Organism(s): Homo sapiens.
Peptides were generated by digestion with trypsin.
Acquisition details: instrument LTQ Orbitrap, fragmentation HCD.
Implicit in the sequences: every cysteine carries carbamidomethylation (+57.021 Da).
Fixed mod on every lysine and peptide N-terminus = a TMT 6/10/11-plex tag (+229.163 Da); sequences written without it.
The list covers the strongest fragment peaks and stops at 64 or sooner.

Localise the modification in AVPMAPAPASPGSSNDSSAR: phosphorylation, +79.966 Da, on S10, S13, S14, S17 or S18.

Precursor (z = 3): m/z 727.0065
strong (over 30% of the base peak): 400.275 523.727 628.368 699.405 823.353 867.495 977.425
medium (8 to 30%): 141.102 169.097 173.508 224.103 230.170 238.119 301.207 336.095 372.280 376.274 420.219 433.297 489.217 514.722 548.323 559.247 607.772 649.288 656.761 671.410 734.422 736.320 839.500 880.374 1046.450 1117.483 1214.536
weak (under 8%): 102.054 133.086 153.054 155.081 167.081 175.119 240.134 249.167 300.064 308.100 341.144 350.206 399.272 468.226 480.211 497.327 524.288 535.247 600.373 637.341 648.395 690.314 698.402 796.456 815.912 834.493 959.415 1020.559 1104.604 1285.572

It sits on S10: AVPMAPAPAS(+79.97)PGSSNDSSAR. Take y8 at 823.353, y9 at 880.374 and y10 at 977.425: this evidence fits S10 and not S13. The signal assigned to y8 at 823.353, y9 at 880.374 and y10 at 977.425 is compatible with S10 and not with S14. Looking at y4 at 420.219, y8 at 823.353 and y10 at 977.425, the match is with S10, not with S17.

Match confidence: secure
Annotation:
- int AP-CO, 141.102
- int PG, 155.081
- int AP, 169.097
- y1, 175.119
- tag ion, 230.170
- int APA, 240.134
- b1, 301.207
- int PAS(+79.97), 336.095
- a2, 372.280
- b2, 400.275
- y4, 420.219
- int PMAPA, 468.226
- y10-H2O++, 480.211
- y10++, 489.217
- b3, 497.327
- y11-H3PO4++, 523.727
- y5, 535.247
- y12-H3PO4++, 559.247
- a4, 600.373
- y13-H3PO4++, 607.772
- b4, 628.368
- y6, 649.288
- y13++, 656.761
- a5, 671.410
- b5, 699.405
- y7, 736.320
- b6, 796.456
- y8, 823.353
- a7, 839.500
- b7, 867.495
- y9, 880.374
- y10-H2O, 959.415
- y10, 977.425
- y11-H3PO4, 1046.450
- b10-H3PO4, 1104.604
- y12-H3PO4, 1117.483
- y13-H3PO4, 1214.536
- y14-H3PO4, 1285.572